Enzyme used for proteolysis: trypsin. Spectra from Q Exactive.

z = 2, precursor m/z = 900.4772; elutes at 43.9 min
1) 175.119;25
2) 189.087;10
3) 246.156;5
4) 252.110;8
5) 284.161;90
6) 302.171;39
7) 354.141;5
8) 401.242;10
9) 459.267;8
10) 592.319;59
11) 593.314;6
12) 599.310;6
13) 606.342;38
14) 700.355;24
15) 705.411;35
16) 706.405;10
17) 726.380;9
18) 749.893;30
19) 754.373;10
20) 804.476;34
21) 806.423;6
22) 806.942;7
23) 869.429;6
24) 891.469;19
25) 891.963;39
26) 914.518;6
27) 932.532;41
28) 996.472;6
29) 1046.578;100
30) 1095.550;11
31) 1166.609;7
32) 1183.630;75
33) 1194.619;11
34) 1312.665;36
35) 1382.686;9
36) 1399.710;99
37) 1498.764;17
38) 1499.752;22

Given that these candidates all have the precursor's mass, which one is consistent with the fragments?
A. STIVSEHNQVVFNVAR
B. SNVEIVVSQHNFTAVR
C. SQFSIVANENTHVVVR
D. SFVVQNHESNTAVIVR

A, which is STIVSEHNQVVFNVAR. Matched b and y ions: 23 for A, 1 for B, 1 for C and 1 for D.

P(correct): 0.99
Peak assignments: 175.119: y1; 189.087: b2; 246.156: y2; 252.110: int HN; 284.161: b3-H2O; 302.171: b3; 354.141: int SEH; 401.242: b4; 459.267: y4; 592.319: y10^2; 599.310: b6-H2O; 606.342: y5; 700.355: y12^2; 705.411: y6; 726.380: a7; 749.893: y13^2; 754.373: b7; 804.476: y7; 806.423: y14^2; 891.469: precursor-H2O^2; 891.963: precursor-NH3^2; 932.532: y8; 996.472: b9; 1046.578: y9; 1095.550: b10; 1166.609: y10-NH3; 1183.630: y10; 1194.619: b11; 1312.665: y11; 1382.686: y12-NH3; 1399.710: y12; 1498.764: y13